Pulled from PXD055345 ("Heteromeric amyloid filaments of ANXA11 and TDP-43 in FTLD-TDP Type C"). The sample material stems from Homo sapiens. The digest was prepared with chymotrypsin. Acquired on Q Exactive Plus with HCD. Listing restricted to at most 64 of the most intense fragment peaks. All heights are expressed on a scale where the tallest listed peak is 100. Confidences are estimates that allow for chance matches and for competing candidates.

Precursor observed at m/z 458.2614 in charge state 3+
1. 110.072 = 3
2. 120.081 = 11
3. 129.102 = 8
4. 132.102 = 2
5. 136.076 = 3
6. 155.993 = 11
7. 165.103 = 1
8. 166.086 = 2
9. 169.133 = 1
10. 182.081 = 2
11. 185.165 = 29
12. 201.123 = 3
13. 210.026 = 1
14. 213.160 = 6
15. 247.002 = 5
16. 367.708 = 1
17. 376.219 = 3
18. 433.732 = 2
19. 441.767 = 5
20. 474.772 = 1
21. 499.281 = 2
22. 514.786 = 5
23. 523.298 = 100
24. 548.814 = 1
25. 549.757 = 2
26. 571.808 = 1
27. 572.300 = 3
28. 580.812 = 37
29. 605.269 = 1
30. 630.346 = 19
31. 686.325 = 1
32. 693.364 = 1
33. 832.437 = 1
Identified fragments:
* 182.081 = y1
* 693.364 = y5
* 474.772 = y7^2+
* 523.298 = y8^2+
* 580.812 = y9^2+
* 630.346 = y10^2+
* 213.160 = b2
* 832.437 = y6-NH3
* 514.786 = y8-NH3^2+
* 571.808 = y9-H2O^2+
* 572.300 = y9-NH3^2+
* 185.165 = a2
* 136.076 = immonium Y
Leading candidate: LVDPVRNQRLY
Certainty: confident, 99%
Modifications: none | Elemental formula: C61H101N19O17 | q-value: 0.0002 | Organism: Homo sapiens | Precursor neutral mass: 1371.762 Da